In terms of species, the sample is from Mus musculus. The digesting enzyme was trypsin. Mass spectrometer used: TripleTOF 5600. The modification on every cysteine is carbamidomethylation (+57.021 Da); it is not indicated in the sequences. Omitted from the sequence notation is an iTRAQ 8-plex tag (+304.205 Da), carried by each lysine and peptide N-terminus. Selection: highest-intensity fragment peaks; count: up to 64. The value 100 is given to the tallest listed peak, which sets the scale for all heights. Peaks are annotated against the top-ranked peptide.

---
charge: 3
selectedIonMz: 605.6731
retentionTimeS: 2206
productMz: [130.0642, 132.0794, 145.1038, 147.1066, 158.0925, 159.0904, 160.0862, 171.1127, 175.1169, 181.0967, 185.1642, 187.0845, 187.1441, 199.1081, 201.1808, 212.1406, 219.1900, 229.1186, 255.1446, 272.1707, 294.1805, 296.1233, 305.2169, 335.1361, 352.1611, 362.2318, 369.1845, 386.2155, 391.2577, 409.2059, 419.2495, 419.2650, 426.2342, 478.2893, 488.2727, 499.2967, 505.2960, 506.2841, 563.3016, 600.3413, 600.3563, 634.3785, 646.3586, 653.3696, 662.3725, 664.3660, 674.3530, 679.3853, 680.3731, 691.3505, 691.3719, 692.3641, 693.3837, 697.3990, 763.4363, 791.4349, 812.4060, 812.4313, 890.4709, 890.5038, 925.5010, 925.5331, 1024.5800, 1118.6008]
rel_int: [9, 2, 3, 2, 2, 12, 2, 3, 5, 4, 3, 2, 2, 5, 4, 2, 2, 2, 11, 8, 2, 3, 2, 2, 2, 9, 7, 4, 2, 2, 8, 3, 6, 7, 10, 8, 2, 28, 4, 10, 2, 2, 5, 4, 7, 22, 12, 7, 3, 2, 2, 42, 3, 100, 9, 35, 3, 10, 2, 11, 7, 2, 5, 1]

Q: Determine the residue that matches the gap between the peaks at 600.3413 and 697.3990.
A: Subtraction gives 97.0577, which matches the residue mass of proline (P) (97.0528).

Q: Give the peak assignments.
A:
  175.1169 y1
  272.1707 y2
  386.2155 y3
  499.2967 y4
  600.3413 y5
  697.3990 y6
  812.4313 y7
  925.5010 y8
  1024.5800 y9
  362.2318 b1
  419.2495 b2
  506.2841 b3
  692.3641 b4
  791.4349 b5
  890.5038 b6
  1118.6008 b8
  158.0925 y1-NH3
  255.1446 y2-NH3
  369.1845 y3-NH3
  679.3853 y6-H2O
  680.3731 y6-NH3
  646.3586 y11-H2O^2
  488.2727 b3-H2O
  674.3530 b4-H2O
  391.2577 a2
  478.2893 a3
  664.3660 a4
  763.4363 a5
  171.1127 PT-CO internal
  181.0967 PT-H2O internal
  199.1081 PT internal
  229.1186 ID internal
  426.2342 PTIN internal
  159.0904 immonium W

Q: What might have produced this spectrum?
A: GGSWVVIDPTINPR
Confidence in the match: 0.99

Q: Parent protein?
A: Acetyl-CoA carboxylase 1 (Acaca, Q5SWU9), residues 2089 to 2102.